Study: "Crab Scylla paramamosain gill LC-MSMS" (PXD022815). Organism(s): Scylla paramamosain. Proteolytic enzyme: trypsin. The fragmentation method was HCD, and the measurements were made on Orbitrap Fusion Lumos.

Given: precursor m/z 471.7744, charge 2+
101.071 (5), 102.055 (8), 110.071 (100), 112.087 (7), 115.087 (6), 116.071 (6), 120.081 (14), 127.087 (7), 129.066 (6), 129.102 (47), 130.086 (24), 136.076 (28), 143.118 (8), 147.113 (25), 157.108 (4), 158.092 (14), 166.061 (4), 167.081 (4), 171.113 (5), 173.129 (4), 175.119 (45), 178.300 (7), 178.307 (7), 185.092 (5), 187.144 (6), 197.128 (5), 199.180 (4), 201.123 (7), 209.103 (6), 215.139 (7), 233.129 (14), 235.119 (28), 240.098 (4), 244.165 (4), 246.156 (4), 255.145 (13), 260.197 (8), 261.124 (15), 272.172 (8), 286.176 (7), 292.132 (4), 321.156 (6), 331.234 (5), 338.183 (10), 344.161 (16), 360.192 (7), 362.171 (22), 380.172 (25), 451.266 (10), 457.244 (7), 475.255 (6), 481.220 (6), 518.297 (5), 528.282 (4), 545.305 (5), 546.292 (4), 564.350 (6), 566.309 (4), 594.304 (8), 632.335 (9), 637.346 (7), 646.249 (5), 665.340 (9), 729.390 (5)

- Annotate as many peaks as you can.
  110.071  Imm-H
129.102  y1-H2O+
136.076  Imm-Y
235.119  b2+
147.113  y1+
380.172  b3-H2O+
130.086  y1-NH3+
362.171  int(PYT)
344.161  int(PYT-H2O)
665.340  b6-H2O+
594.304  b5-H2O+
260.197  y2+
286.176  int(TLA)
481.220  b4-H2O+
475.255  int(PYTL)
331.234  y3+
546.292  int(PYTLA)

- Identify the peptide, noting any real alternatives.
  HPYTLALK [0.95]

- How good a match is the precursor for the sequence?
  The calculated m/z comes out at 471.7740, for an error of +0.8 ppm.

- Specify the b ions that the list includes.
  b2.

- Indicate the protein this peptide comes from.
  Alpha-2-macroglobulin (a2m, S6DEP8), residues 1185 to 1192.

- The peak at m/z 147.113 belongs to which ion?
  The ion observed at m/z 147.113 is y1+. It represents the last residue (K), charge 1+.